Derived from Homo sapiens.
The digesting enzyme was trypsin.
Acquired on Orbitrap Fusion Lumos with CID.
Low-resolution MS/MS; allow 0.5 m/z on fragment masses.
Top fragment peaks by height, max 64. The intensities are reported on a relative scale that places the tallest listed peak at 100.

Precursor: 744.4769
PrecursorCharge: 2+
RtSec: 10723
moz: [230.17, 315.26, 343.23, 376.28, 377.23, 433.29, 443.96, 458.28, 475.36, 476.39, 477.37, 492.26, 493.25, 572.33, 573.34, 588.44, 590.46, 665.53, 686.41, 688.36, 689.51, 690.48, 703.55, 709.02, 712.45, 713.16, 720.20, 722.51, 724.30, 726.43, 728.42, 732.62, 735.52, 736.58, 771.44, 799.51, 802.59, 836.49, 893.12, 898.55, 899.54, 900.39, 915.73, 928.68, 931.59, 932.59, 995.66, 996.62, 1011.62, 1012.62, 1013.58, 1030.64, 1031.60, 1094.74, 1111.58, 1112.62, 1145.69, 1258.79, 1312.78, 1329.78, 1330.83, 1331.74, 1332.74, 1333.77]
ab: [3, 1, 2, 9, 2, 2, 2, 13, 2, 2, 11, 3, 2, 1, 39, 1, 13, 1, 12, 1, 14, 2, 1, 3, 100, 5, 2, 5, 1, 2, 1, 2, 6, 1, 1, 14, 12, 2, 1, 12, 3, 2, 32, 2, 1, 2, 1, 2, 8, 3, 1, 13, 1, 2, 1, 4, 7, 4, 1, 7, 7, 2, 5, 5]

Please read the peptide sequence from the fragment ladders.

Given a precursor m/z of 744.4769 and a charge of 2+, the neutral mass equals 1486.939 Da.

From a start of water plus a proton (19.018), the y ions read from the C-terminal end:
y1 376.28: +357.26 = K(+229.16)
y2 477.37: +101.09 = T
y3 590.46: +113.09 = L/I
y4 689.51: +99.05 = V
y5 802.59: +113.08 = L/I
y6 915.73: +113.14 = L/I
y7 1030.64: +114.91 = D
y8 1145.69: +115.05 = D
Final y -> MH+: 342.26 = L/I with the terminal +229.16

b series, N-terminal end first, starting from the mass of a proton (1.007):
b1 343.23: +342.22 = L/I with the terminal +229.16
b2 458.28: +115.05 = D
b3 573.34: +115.06 = D
b4 686.41: +113.07 = L/I
b5 799.51: +113.10 = L/I
b6 898.55: +99.04 = V
b7 1011.62: +113.07 = L/I
b8 1112.62: +101.00 = T
Whole peptide (MH+, less water) minus the last b ion: 357.32 = K(+229.16)

The spectrum matches (tmt)-LDDIIVLTK(tmt), whose calculated mass is 1486.938 Da. The mass differences alone cannot distinguish L from I.

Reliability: 0.99
Assignments: 343.23 b1; 376.28 y1; 377.23 y1 13C; 458.28 b2; 477.37 y2; 573.34 b3; 590.46 y3; 686.41 b4; 689.51 y4; 690.48 y4 13C; 735.52 prec-H2O^2; 799.51 b5; 802.59 y5; 898.55 b6; 899.54 b6 13C; 915.73 y6; 1011.62 b7; 1030.64 y7; 1031.60 y7 13C; 1112.62 b8; 1145.69 y8